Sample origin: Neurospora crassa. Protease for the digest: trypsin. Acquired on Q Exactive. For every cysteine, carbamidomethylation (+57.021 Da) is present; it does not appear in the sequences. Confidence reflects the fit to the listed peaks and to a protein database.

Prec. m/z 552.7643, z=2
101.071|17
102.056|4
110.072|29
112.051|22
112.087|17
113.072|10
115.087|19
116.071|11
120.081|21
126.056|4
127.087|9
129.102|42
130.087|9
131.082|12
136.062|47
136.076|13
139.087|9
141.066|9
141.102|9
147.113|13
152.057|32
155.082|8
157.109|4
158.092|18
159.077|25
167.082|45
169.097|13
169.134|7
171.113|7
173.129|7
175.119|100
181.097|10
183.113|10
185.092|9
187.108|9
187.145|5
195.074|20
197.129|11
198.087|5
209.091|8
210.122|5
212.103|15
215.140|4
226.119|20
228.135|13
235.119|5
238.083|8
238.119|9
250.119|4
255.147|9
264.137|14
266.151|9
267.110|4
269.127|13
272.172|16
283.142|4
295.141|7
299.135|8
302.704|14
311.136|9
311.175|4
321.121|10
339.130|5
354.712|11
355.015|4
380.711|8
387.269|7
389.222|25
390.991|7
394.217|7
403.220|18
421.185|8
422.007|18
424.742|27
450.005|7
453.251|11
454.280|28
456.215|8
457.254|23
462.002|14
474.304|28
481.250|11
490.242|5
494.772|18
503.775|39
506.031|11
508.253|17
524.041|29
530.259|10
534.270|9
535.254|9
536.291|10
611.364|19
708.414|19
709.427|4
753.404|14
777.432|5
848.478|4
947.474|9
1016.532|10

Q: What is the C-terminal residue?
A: Arginine [R].

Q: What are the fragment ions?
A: y_1 +R 175.119, y_3 +LV 387.269, y_4 +S 474.304, y_5 +H 611.364, y_6 +P 708.414, y_6 2+ 354.712, b_2 +TG 159.077, y_1-H2O 157.109, y_1-NH3 158.092, y_7-H3PO4 777.432, y_7-H3PO4 2+ 389.222, y_8-H3PO4 848.478, y_8-H3PO4 2+ 424.742, y_9-H3PO4 2+ 453.251, b_2-H2O 141.066, b_3-H2O 212.103, b_4-H3PO4 299.135, a_2 131.082, p-H3PO4 2+ 503.775, imm(H) 110.072, imm(R-NH3) 112.087

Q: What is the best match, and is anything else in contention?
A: TGAS(ph)PHSLVR (firm)

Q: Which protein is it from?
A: Uncharacterized protein (NCU16676, U9WGV9), residues 74 to 83.

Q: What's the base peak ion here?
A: The peak at m/z 175.119 is y_1: the last residue (R), charge 1+.

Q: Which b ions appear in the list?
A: b2.